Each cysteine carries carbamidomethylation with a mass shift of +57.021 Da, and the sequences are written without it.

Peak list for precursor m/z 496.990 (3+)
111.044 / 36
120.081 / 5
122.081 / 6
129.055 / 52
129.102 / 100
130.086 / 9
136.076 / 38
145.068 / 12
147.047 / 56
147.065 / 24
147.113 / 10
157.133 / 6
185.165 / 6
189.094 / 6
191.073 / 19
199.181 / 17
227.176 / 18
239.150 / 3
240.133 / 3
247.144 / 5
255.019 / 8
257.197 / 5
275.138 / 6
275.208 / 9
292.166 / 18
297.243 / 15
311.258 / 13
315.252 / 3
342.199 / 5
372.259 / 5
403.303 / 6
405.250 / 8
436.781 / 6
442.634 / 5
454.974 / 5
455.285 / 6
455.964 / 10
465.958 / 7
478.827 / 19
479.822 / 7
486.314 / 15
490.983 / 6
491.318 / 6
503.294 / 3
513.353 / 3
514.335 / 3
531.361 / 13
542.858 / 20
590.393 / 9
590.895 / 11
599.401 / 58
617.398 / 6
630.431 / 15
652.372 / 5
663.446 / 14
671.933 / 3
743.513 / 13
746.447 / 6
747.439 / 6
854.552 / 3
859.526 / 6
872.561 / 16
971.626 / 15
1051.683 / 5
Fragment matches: y1 +K 147.11, y2 +K 275.21, y3 +K 403.30, y4 +Q 531.36, y5 +V 630.43, y6 +L 743.51, y6++ 372.26, y7 +E 872.56, y7++ 436.78, y8 +V 971.63, y8++ 486.31, y9++ +L 542.86, y10++ +L 599.40, y11++ +K 663.45, y11+++ 442.63, b2 +YK 292.17, b3 +L 405.25, b5 +LV 617.40, b6 +E 746.45, b7 +L 859.53, b11++ 671.93, y1-H2O 129.10, y1-NH3 130.09, y2-H2O 257.20, y4-H2O 513.35, y4-NH3 514.34, y7-H2O 854.55, y10-H2O++ 590.39, b2-NH3 275.14, precursor-H2O+++ 490.98, precursor-NH3+++ 491.32, int. LL-CO 199.18, int. LL 227.18, int. LLVE 455.29, imm(Y) 136.08, y10-H2O++ isotope 590.90
Rank 1: YKLLVELVQKKK - 99%
Modified residues: none | Bond coverage: 11 of 11 | From protein: DnaJ homolog subfamily C member 1 (DNAJC1, Q96KC8) | Residues: 539-550 | Order not shown by the fragments: none

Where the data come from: This one is from Homo sapiens. Peptides were generated by digestion with trypsin. The fragments were produced by HCD.